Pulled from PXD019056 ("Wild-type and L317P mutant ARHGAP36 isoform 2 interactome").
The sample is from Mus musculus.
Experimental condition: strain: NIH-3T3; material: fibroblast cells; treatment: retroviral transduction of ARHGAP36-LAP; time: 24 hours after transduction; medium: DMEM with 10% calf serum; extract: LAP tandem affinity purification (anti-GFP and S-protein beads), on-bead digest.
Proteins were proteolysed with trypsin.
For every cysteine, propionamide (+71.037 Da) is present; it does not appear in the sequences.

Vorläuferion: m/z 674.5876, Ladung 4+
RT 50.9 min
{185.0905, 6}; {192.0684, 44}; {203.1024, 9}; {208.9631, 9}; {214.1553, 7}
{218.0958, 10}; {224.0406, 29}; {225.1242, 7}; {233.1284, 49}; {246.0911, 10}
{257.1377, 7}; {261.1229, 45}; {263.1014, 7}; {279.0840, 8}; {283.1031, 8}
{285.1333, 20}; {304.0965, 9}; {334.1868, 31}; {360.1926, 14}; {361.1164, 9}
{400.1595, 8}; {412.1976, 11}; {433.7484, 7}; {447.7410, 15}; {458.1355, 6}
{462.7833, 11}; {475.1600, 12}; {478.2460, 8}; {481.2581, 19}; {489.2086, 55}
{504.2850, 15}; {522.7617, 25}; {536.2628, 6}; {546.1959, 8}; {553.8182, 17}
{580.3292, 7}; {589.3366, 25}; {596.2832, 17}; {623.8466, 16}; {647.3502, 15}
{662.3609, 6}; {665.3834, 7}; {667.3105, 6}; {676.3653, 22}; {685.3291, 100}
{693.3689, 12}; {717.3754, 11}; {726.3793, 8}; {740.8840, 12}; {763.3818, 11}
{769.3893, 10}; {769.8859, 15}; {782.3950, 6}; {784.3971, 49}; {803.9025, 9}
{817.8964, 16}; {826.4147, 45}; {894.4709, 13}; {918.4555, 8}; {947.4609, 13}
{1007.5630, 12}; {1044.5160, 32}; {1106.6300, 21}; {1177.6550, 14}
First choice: TTQANKHIIVACEGNPYVPVHFDA, probability 99%
Modified residues: only the fixed ones
Elemental formula: C120H183N33O36S
Calculated monoisotopic mass: 2694.3224 Da
Error: -0.4 ppm
Share of listed intensity explained: 75%
Bond coverage: 13 of 23
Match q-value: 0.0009
Organism: Bos taurus
Termini: one end was not made by the enzyme
Explained peaks:
185.0905 b(2)-H2O
203.1024 b(2)
218.0958 int. AC-CO
233.1284 int. PY-CO
246.0911 int. AC
257.1377 int. HF-CO
261.1229 int. PY
263.1014 int. FD
285.1333 int. HF
304.0965 int. CE
334.1868 int. PVH
360.1926 int. PYV
361.1164 int. CEG
400.1595 int. HFD
447.7410 b(8)++
475.1600 int. CEGN
481.2581 int. PVHF
489.2086 y(4)
504.2850 b(9)++
522.7617 y(9)++
553.8182 b(10)++
580.3292 b(11)-H2O++
589.3366 b(11)++
596.2832 int. PVHFD
676.3653 b(12)++
685.3291 y(6)
693.3689 int. PYVPVH
740.8840 b(13)++
763.3818 b(7)-H2O
769.3893 b(14)++
769.8859 b(14)++ isotope
784.3971 y(7)
817.8964 b(15)-NH3++
826.4147 b(15)++
894.4709 b(8)
947.4609 y(8)
1007.5630 b(9)
1044.5160 y(9)
1106.6300 b(10)